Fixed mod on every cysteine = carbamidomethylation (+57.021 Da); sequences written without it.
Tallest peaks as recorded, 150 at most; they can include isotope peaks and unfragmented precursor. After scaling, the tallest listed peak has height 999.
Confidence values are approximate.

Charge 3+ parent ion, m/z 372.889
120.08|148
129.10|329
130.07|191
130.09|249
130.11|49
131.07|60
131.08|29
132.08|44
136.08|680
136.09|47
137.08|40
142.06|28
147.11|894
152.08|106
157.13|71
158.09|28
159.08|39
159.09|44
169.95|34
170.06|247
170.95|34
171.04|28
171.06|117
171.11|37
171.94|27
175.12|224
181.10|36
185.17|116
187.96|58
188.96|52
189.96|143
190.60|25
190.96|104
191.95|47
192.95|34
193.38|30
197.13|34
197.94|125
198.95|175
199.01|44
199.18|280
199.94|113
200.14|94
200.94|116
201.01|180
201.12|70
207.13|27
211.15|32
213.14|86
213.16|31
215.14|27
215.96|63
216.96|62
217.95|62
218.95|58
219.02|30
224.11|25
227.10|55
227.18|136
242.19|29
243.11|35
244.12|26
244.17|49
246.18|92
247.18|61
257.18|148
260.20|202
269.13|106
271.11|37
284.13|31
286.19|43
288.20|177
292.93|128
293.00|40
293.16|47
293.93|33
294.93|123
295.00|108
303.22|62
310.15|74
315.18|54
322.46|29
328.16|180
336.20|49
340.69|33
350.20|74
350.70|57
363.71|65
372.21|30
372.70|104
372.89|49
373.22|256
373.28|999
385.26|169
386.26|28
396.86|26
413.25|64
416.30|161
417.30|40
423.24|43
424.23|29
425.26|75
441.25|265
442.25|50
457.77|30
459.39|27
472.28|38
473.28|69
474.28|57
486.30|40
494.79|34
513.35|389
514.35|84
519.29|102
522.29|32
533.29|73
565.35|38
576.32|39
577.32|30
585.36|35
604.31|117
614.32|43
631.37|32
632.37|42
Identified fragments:
mz,ion
147.11,y1
303.22,y2
416.30,y3
513.35,y4
257.18,y4++
328.16,b2
441.25,b3
604.31,b4
129.10,y1-H2O
130.09,y1-NH3
286.19,y2-NH3
200.14,y3-NH3++
310.15,b2-H2O
423.24,b3-H2O
413.25,a3
372.89,prec+++
136.08,imm. Y
130.11,y1-H2O 13C
137.08,imm. Y 13C
442.25,b3 13C
514.35,y4 13C
Peptide: (+42.01)-ERLYPLRK, 70%
Observed mass: 1115.645 Da

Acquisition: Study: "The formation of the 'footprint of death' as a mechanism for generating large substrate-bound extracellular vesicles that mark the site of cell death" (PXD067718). In terms of species, the sample is from Homo sapiens. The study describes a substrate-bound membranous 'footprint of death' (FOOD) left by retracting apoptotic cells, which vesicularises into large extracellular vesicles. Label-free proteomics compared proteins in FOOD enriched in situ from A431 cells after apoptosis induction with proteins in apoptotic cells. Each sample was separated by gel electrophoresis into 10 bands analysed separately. Sample conditions: strain: A431; treatment: BH3-mimetic cocktail (ABT-737 plus S63845); dose: 2.5 µM ABT-737, 0.5 µM S63845. Digestion was done with trypsin. How were the spectra acquired? On Orbitrap Eclipse, using HCD.